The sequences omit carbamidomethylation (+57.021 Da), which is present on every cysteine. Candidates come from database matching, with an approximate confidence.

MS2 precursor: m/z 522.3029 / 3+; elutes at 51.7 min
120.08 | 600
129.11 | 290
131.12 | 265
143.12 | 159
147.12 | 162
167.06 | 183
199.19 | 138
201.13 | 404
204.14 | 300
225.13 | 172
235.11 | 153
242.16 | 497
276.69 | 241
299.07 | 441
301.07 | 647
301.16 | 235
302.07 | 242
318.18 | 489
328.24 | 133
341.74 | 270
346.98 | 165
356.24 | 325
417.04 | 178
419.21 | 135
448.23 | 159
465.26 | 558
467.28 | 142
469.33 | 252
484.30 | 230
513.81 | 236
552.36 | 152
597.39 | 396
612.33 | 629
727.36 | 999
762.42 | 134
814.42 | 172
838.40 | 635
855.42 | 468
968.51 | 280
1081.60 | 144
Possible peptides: unassigned
Measured neutral mass: 1563.887 Da

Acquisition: Species: Homo sapiens. Dissociation method: HCD.